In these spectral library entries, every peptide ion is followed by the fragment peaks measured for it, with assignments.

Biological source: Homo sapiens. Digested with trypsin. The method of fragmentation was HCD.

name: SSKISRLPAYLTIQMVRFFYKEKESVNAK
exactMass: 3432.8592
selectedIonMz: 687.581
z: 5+
mass: [129.1028,130.0868,136.0761,147.1135,175.0723,187.1446,216.1351,218.1507,240.1351,332.1942,398.2409,416.2517,443.7342,518.2952,629.3265,638.4010,647.3376,649.3609,659.3851,740.0657,755.4194,755.6642,755.9116,772.4708,775.4333,783.6924,783.9384,784.1848,801.4641,904.4770,938.9984,972.5114,994.0193,1002.5297,1032.5677,1059.0797,1100.5701,1103.6229,1109.5934,1114.6284]
int: [100,12,19,12,8,10,9,9,13,12,9,16,9,31,11,8,43,7,12,9,9,12,12,8,28,9,19,15,14,18,7,9,9,15,7,9,9,9,9,7]
annotation: ["y1-H2O+","y1-NH3+","Y immonium","y1+","b2+",null,"y4++","y2+",null,"y3+","b4-H2O+","b4+","y8-H2O++","y5+","y6-H2O+",null,"y6+",null,"b6+","y18+++",null,null,null,"b7+","y7+",null,null,null,null,"y8+",null,null,"y16-NH3++","y16++","y9+",null,null,"b10+","y18++",null]
Conf.: 99%

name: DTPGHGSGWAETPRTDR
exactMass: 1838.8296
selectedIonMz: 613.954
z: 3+
mass: [110.0718,129.1024,147.1129,155.0814,175.1190,189.0877,195.0879,235.0827,252.1097,352.6646,373.2008,401.6526,470.7646,484.5644,490.5674,509.5747,516.2927,535.9218,541.9264,548.6203,565.2835,575.6072,581.2748,581.6140,589.6927,594.7903,602.2746,607.9475,638.3079,647.3448,666.8194,667.8144,696.8713,697.3680,735.3517,745.8544,746.3512,763.8590,812.3903,940.5207]
int: [21,23,9,7,27,11,7,9,16,7,11,13,26,6,38,14,15,14,100,11,17,22,12,20,6,8,9,31,11,7,49,13,6,10,13,7,14,18,15,14]
annotation: ["H immonium",null,null,null,"y1+","a2+",null,null,"internal GHG",null,"y6++",null,null,null,null,"y14+++",null,null,"y15+++",null,null,"y16+++",null,null,null,"y10++",null,"parent-H2O+++","y11++",null,"y12++",null,null,null,"y13++",null,null,"y14++","y15++",null]
Conf.: 99%